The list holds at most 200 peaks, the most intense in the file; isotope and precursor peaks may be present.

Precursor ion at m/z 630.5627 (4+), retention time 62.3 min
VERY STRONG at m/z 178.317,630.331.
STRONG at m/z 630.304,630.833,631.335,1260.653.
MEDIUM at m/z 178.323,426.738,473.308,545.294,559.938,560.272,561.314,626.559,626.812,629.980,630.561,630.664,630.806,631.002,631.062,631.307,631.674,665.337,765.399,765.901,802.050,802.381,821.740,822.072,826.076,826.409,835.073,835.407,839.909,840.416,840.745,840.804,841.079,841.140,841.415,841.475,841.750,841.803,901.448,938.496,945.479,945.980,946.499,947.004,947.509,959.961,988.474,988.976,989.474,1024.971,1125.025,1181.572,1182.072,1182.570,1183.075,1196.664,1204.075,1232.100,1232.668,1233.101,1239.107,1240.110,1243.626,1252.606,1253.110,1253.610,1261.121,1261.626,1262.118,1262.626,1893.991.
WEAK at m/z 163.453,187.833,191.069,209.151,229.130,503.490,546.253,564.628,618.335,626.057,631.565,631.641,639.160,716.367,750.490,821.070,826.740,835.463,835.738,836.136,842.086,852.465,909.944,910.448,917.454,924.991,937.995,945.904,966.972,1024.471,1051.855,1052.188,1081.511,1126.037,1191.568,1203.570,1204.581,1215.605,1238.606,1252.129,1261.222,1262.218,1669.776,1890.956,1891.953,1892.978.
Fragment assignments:
y4 561.31
y5 +G 618.34
z4 545.29
z10 1191.57
z16++ 1024.47
z19+++ +EVK 802.05
c4 473.31
c7 +HQN 852.47
c7++ 426.74
c10++ +QWY 665.34
c12++ +TV 765.40
c15++ +C(+57.02)QT 959.96
c16++ +G 988.47
c17++ +W 1081.51
c18++ +S 1125.03
c19++ +L 1181.57
z13+H 1669.78
prec-H2O++++ 626.06
prec++++ 630.56
prec+++ 840.42
c12++ isotope 765.90
z19+++ isotope 802.38
prec+++ isotope 840.75
prec+++ 2nd isotope 841.08
prec+++ 3rd isotope 841.42
c16++ isotope 988.98
c16++ 2nd isotope 989.47
z16++ isotope 1024.97
c19++ isotope 1182.07
c19++ 2nd isotope 1182.57
c19++ 3rd isotope 1183.08
Possible identities: {"VEVKHQNQWYTVC(+57.02)QTGWSLR": 0.99}
Mods: carbamidomethylation on C13; Chemical formula: C112H167N33O32S; Mass error: +1.6 ppm; Source protein: CD5 antigen-like (CD5L, O43866); Protein positions: 151-170; Species: Homo sapiens; Residues the ladder does not order: E2-K4, H5-N7, Q8-Y10, T11-V12, C13-T15

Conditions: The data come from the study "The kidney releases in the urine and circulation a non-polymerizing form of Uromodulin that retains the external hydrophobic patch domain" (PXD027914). Taxon: Homo sapiens. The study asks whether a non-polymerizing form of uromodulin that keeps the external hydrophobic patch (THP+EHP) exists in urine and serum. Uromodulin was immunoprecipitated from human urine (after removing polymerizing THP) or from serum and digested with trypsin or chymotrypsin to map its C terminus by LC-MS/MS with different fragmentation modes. The sample: method: Orbitrap Fusion Lumos, trypsin digest, EThcD. The enzyme used for digestion was trypsin. Method used for fragmentation: EThcD.